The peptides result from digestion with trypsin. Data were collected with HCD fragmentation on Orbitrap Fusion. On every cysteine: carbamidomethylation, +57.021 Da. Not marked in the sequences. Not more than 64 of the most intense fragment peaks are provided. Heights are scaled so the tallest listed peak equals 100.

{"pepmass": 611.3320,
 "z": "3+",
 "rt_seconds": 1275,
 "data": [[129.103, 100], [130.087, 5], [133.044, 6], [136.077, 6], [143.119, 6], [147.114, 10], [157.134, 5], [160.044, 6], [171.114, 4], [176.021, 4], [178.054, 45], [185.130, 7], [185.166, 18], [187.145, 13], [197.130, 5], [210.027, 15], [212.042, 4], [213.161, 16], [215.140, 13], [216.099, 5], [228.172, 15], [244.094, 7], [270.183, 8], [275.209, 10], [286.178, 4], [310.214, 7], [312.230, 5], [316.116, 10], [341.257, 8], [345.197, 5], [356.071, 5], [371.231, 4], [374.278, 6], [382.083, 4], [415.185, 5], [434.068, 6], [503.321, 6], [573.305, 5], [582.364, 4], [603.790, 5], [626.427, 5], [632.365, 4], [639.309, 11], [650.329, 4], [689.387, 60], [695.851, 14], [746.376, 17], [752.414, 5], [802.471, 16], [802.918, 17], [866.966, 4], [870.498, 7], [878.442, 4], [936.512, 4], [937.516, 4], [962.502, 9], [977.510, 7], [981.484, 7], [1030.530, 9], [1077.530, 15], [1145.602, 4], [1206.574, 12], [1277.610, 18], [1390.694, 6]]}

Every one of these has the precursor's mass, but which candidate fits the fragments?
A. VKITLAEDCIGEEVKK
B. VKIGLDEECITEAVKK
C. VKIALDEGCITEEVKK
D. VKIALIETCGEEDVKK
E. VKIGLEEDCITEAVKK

A, that is, VKITLAEDCIGEEVKK. Match counts for b and y ions: 24 for A, 8 for B, 10 for C, 8 for D and 8 for E.

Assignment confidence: confident, 99%
Peak assignments:
y1: 147.11
y2: 275.21
y3: 374.28
y4: 503.32
y5: 632.37
y6: 689.39
y6++: 345.20
y7: 802.47
y8: 962.50
y9: 1077.53
y10: 1206.57
y10++: 603.79
y11: 1277.61
y11++: 639.31
y12: 1390.69
y12++: 695.85
y13++: 746.38
y14++: 802.92
y15++: 866.97
b2: 228.17
b3: 341.26
b6: 626.43
b8: 870.50
b9: 1030.53
y1-H2O: 129.10
y1-NH3: 130.09
internal IG-CO: 143.12
internal LA-CO: 157.13
internal IG: 171.11
internal LA: 185.13
internal IT-CO: 187.15
internal IT-H2O: 197.13
internal IT: 215.14
internal TLA: 286.18
internal AED: 316.12
internal GEEV: 415.19
C(cam) immonium: 133.04